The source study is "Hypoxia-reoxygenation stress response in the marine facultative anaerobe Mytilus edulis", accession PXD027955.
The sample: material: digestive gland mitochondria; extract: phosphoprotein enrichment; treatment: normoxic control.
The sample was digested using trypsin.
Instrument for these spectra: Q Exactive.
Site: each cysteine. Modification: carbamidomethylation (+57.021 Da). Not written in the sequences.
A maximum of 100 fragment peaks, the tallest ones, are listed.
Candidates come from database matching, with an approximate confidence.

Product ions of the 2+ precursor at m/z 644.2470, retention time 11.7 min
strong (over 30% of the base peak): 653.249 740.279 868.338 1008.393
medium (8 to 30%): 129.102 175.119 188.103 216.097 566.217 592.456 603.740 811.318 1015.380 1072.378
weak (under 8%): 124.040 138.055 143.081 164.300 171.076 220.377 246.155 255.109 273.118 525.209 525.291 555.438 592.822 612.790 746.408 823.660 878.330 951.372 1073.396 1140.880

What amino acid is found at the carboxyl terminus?
R = arginine.

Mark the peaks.
* 175.119 = y1 +R
* 246.155 = y2 +A
* 566.217 = y4 +CC
* 653.249 = y5 +S
* 740.279 = y6 +S
* 811.318 = y7 +A
* 868.338 = y8 +G
* 1015.380 = y9 +M[Oxidation]
* 216.097 = b2 +NT
* 273.118 = b3 +G
* 951.372 = y9-CH4SO
* 1008.393 = y10-CH4SO
* 255.109 = b3-H2O
* 188.103 = a2

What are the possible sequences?
NTGM[Oxidation]GASSCCAR, near certain, 99%

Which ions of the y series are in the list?
y1, y2, y4, y5, y6, y7, y8 and y9.